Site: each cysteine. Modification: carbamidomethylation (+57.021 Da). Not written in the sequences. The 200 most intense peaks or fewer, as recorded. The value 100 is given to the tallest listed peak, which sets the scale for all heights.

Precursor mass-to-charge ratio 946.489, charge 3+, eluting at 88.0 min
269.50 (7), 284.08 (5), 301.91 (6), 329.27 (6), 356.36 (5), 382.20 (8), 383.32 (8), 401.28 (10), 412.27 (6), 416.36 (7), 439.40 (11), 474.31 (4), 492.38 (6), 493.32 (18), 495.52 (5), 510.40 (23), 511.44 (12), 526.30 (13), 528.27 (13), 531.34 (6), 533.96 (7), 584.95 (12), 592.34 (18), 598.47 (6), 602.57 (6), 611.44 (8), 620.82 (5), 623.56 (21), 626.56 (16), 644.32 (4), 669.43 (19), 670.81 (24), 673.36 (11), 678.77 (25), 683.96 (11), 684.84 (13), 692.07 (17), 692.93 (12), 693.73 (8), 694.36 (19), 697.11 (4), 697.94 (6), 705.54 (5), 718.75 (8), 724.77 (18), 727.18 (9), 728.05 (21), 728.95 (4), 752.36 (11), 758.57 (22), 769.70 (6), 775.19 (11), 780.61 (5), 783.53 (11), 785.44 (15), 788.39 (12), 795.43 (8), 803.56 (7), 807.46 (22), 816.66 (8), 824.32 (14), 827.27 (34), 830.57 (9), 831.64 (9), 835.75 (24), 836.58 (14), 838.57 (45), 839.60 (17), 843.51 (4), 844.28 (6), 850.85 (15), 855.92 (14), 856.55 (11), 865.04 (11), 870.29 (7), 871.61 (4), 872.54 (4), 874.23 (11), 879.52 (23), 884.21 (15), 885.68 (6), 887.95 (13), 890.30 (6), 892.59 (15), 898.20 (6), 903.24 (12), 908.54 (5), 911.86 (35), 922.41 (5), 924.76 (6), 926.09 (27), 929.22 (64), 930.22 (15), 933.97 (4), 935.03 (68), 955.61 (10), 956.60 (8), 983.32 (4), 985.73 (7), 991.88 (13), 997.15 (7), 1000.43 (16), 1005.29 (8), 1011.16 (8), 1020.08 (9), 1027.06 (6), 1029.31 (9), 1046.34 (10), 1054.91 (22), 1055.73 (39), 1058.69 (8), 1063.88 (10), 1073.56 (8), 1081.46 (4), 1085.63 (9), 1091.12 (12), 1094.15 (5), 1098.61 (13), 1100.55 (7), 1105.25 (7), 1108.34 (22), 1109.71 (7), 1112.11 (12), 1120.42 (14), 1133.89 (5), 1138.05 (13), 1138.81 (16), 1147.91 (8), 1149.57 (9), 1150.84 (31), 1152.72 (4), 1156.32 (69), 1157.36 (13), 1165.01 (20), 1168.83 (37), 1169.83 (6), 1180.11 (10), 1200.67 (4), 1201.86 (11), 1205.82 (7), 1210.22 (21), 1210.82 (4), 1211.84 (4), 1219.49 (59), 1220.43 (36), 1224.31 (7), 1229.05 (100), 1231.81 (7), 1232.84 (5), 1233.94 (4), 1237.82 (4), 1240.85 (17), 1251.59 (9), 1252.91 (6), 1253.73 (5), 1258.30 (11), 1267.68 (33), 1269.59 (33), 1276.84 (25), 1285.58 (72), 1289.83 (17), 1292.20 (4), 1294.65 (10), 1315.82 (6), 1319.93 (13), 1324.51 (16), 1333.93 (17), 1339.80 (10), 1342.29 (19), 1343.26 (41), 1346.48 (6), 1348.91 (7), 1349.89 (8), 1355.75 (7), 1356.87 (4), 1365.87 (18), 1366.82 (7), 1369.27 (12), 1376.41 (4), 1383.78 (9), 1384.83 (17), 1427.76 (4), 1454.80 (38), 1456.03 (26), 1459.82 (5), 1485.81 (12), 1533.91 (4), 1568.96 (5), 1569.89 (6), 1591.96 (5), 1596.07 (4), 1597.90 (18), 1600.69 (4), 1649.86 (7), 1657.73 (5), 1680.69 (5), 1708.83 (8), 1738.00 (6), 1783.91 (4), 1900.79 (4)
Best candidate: SLTVPIK[Label:13C(6)15N(2)]NSYEDVNTNTDGSALQINK[Label:13C(6)15N(2)] [99%]
Modified residues: a heavy SILAC label on K7 and a heavy SILAC label on K26
Chemical formula: C108[13C]12H197N29[15N]4O45
Monoisotopic mass: 2836.4425 Da
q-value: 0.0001
Protein match: Regulatory protein MsrR (msrR, Q931S1)
Location: 288-313
Protein's organism: Staphylococcus aureus
Order not fixed by the main ion series: S1-V4, P5-I6, N8-E11, T17-D18
Fragment matches:
* 382.20 = y3
* 510.40 = y4
* 623.56 = y5
* 694.36 = y6
* 838.57 = y8
* 1168.83 = y11
* 584.95 = y11^2
* 1269.59 = y12
* 1383.78 = y13
* 1597.90 = y15
* 1046.34 = y19^2
* 1219.49 = y22^2
* 401.28 = b4
* 611.44 = b6
* 1240.85 = b11
* 1355.75 = b12
* 1454.80 = b13
* 728.05 = b13^2
* 1568.96 = b14
* 835.75 = b15^2
* 1783.91 = b16
* 892.59 = b16^2
* 1029.31 = b19^2
* 1108.34 = b21^2
* 1229.05 = b23^2
* 1285.58 = b24^2
* 1342.29 = b25^2
* 492.38 = y4-18
* 493.32 = y4-17
* 1020.08 = b19-18^2
* 839.60 = y8 isotope
* 1169.83 = y11 isotope
* 1356.87 = b12 isotope
* 1569.89 = b14 isotope

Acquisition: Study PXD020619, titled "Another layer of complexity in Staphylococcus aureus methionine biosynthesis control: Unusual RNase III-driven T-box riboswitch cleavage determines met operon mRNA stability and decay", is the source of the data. Derived from Staphylococcus aureus subsp. aureus str. Newman. Cleavage enzyme: trypsin. Dissociation method: CID. The fragment scans are low resolution (about ±0.5 m/z).